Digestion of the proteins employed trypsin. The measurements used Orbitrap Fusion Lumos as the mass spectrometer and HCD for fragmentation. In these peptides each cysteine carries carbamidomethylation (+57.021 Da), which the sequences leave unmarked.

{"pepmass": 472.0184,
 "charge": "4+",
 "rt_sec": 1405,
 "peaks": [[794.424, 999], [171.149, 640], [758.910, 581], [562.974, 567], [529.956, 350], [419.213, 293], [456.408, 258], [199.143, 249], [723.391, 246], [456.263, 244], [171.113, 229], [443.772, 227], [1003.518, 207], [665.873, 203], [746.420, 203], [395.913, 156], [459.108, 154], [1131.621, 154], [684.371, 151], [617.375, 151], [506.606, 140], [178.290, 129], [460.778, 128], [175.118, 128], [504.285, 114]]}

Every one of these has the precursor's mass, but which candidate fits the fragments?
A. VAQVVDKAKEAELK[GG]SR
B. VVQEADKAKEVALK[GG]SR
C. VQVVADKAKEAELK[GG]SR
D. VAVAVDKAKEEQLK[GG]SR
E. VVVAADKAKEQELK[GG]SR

It's E: VVVAADKAKEQELK[GG]SR. Matched b and y ions stand at 5 for A, 5 for B, 4 for C, 8 for D and 13 for E.

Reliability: near certain, 99%
Annotated peaks: int. VA 171.11, a2 171.15, y1 175.12, b2 199.14, y3 504.29, y13^3 529.96, y14^3 562.97, y4 617.38, y10^2 665.87, y11^2 723.39, y5 746.42, y12^2 758.91, y13^2 794.42, y7 1003.52, y8 1131.62